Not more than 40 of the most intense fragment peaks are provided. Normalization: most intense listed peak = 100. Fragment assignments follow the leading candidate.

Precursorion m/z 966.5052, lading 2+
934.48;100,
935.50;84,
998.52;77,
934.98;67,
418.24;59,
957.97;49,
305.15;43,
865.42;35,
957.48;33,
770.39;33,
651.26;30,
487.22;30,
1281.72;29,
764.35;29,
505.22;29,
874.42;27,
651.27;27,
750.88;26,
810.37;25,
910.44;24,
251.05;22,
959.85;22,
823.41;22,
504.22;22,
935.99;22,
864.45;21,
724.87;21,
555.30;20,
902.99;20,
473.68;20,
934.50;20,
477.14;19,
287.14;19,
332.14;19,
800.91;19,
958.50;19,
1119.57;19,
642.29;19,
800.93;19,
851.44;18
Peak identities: 287.14: y3-H2O, 305.15: y3, 332.14: b3, 418.24: y4, 504.22: b5, 555.30: y5, 642.29: y6, 651.26: b6, 750.88: y14++, 764.35: b7, 770.39: y7, 800.91: y15++, 851.44: y8-H2O, 865.42: b16++ or y16-H2O++, 874.42: y16++, 910.44: y17++, 934.48: b9, 957.48: prec-H2O++, 998.52: y9, 1281.72: y12
Sequence: LAM[+15.9949]TAM[+15.9949]LGLEVQSHITGK, 50%; alternatively LAM[+15.9949]TAM[+15.9949]LGLEVQSHLTGK, 50%
Neutral mass: 1930.996 Da

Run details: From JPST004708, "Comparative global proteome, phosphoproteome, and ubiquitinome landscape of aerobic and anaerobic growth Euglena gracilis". Sample species: Euglena gracilis. The sample: strain: NIES-48; material: cells; treatment: aerobic; medium: nitrogen-free modified Cramer-Myers medium pH 3.5; extract: K-epsilon-GG ubiquitin remnant peptide enrichment; method: timsTOF HT, 60 min gradient, DDA. Protease for the digest: trypsin. Fragment tolerance: 0.5 m/z.